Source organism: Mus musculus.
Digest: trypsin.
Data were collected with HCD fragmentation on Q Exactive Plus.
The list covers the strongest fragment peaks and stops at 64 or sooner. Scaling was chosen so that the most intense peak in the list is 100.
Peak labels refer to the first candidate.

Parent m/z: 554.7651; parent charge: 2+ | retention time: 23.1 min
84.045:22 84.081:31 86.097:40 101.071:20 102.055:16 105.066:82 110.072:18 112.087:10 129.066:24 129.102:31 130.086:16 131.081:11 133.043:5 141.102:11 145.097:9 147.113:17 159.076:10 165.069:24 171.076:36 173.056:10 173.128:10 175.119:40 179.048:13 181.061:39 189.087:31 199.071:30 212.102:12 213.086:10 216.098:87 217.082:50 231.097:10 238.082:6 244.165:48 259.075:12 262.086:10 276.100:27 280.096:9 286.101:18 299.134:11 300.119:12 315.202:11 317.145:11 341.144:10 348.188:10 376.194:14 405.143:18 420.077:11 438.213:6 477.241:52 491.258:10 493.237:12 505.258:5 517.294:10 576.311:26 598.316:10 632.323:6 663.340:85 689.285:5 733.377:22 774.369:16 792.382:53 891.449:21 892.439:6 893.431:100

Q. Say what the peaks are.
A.
* 175.119 = y1 +R
* 376.194 = y3 +SN
* 477.241 = y4 +T
* 576.311 = y5 +V
* 663.340 = y6 +S
* 792.382 = y7 +E
* 893.431 = y8 +T
* 216.098 = b2 +SQ
* 317.145 = b3 +T
* 774.369 = y7-H2O
* 438.213 = y8-H2O²⁺
* 199.071 = b2-NH3
* 299.134 = b3-H2O
* 300.119 = b3-NH3
* 84.045 = immonium E-H2O
* 101.071 = immonium Q
* 102.055 = immonium E
* 112.087 = immonium R-NH3

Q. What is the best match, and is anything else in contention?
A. SQTESVTSNR - very high

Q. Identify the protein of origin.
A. AP2-associated protein kinase 1 (Aak1, Q3UHJ0), residues 844 to 853.

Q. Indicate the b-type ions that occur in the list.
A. b2 and b3.

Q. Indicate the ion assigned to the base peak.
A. Ion: y8. m/z: 893.431. Corresponds to the last 8 residues (TESVTSNR), charge 1+.

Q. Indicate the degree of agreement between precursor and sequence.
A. The calculated m/z comes out at 554.7651, for an error of 0.0 ppm.